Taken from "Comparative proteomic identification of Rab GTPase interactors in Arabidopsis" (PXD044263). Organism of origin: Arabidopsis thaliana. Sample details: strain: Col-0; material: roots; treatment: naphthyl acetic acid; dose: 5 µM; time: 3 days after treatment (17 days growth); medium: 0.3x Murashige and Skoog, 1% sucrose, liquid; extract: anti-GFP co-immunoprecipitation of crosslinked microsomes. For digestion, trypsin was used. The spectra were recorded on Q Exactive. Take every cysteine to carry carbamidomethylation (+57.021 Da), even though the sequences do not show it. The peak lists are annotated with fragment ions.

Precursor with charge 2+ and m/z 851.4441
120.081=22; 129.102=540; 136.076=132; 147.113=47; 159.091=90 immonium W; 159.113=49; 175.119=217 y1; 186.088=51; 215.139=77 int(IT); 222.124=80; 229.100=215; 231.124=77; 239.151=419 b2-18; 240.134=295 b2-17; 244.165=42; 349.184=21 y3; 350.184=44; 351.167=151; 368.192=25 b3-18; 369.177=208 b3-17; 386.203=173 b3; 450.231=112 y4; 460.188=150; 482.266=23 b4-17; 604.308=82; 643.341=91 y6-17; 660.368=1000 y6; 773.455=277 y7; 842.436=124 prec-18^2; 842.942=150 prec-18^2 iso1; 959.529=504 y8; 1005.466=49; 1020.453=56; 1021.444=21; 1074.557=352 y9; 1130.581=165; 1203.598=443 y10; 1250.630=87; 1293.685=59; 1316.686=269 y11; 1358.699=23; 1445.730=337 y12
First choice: QKEIEDWLPITSSR
Match probability: 0.99
Mods: none; Elemental formula: C75H120N20O25; Calculated mass: 1700.8733 Da; Mass error: +0.2 ppm; Share of listed intensity explained: 71%; Backbone bonds with an ion: 10 of 13; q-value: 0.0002; From protein: Lysine histidine transporter 1 (LHT1, Q9FKS8); Precursor neutral mass: 1700.874 Da